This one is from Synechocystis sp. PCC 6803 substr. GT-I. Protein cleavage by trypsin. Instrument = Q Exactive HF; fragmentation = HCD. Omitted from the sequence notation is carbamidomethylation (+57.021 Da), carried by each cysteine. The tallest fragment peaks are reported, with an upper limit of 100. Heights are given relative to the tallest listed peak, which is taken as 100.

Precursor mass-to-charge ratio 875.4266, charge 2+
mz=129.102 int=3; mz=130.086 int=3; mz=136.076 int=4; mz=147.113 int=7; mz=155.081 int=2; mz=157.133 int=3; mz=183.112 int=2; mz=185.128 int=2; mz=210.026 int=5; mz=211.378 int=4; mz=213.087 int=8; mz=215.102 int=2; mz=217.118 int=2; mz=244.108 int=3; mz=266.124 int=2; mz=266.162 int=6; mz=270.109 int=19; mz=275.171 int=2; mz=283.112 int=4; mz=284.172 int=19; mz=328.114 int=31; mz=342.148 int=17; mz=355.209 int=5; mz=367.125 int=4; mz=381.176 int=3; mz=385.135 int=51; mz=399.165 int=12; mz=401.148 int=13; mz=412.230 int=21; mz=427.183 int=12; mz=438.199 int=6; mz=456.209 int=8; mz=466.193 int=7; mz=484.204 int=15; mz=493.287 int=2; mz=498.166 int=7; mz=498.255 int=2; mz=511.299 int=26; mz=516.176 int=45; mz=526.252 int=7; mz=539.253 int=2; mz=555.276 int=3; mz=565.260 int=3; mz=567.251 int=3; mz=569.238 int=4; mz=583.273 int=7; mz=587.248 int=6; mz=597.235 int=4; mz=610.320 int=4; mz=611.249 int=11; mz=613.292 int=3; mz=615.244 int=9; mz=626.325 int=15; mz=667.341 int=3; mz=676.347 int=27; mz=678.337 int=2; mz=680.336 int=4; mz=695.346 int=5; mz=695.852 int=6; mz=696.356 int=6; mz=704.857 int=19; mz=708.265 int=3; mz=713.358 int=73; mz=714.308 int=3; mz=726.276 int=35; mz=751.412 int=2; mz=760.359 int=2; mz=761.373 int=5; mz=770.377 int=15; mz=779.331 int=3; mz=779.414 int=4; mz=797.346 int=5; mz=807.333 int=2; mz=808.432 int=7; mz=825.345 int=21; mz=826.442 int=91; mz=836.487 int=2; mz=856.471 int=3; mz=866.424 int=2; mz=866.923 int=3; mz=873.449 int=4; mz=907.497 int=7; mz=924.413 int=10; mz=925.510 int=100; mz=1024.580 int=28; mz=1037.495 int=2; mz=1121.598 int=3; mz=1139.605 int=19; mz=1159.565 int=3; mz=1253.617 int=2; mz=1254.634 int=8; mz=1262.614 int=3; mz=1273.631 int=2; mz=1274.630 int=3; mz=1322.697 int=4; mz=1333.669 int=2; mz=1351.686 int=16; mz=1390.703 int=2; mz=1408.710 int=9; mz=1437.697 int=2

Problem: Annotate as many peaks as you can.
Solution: y1-H2O 129.102, y1-NH3 130.086, y1 147.113, GP internal 155.081, a2 183.112, PD internal 213.087, DV internal 215.102, GAH internal 266.124, y2-H2O 266.162, GPD internal 270.109, y2 284.172, PDD internal 328.114, b3 342.148, y3 355.209, GPDD internal 385.135, b4 399.165, MGPD internal 401.148, y4 412.230, PDDV internal 427.183, y5 511.299, PDDVV internal 526.252, b6 611.249, y6 626.325, y13-H2O^2+ 667.341, y13^2+ 676.347, y7-H2O 695.346, y14-H2O^2+ 695.852, y14-H2O^2+ isotope 696.356, y14^2+ 704.857, b7-H2O 708.265, y7 713.358, b7 726.276, y15-H2O^2+ 761.373, y15^2+ 770.377, a8 797.346, b8-H2O 807.333, y8-H2O 808.432, b8 825.345, y8 826.442, parent-H2O^2+ 866.424, parent-H2O^2+ isotope 866.923, y9-H2O 907.497, b9 924.413, y9 925.510, y10 1024.580, b10 1037.495, y11-H2O 1121.598, y11 1139.605, y12 1254.634, y13-H2O 1333.669, y13 1351.686, y14-H2O 1390.703, y14 1408.710

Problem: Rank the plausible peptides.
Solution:
- [Gln->pyro-Glu]-QVMGPDDVVISDVGAHK | 0.99

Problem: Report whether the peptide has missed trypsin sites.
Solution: No missed sites.

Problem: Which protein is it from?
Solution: Acetolactate synthase (ilvB, P73918), residues 370 to 386.